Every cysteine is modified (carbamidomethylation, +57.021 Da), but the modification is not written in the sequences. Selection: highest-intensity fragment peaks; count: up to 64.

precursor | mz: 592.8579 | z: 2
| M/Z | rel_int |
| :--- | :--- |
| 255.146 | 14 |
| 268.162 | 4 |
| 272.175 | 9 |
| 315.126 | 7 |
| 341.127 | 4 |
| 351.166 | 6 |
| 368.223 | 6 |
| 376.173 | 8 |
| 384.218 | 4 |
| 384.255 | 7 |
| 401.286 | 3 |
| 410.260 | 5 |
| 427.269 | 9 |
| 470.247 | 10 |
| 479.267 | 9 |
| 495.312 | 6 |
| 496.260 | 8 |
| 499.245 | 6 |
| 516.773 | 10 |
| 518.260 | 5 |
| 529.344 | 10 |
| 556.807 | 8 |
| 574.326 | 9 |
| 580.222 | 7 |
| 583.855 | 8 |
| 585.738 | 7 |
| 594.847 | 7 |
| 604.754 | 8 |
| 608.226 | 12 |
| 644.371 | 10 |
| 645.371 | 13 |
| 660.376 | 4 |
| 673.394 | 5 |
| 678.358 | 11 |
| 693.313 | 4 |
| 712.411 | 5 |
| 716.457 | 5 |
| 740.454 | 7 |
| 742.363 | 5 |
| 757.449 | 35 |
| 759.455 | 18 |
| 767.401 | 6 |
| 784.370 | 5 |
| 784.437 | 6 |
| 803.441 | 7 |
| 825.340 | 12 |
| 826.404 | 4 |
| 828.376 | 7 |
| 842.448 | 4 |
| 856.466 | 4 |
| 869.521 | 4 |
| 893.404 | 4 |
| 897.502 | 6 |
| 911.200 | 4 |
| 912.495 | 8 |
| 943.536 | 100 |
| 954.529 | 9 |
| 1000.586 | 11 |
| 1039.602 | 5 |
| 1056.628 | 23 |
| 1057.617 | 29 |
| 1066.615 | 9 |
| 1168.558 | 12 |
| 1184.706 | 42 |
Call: KLWLDQLLR
Conf.: 0.99
Runners-up: -
Modified residues: none; Backbone bonds with an ion: 7 of 8; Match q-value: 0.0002; Measured neutral mass: 1183.701 Da; Stretches of unproven order: L8-R9
Fragment annotation:
943.536: y7
1184.706: parent
757.449: y6
1056.628: y8
644.371: y5
529.344: y4
583.855: parent-H2O++
384.255: y3-NH3
897.502: b7
784.437: b6
767.401: b6-NH3
410.260: b3-H2O
1039.602: y8-NH3
869.521: a7
401.286: y3

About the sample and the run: Sampled organism(s): Mus musculus. The enzyme used for digestion was trypsin. Measurements were performed with timsTOF Pro as the instrument. Processing: isotope clusters collapsed and converted to charge 1; other peaks left as measured.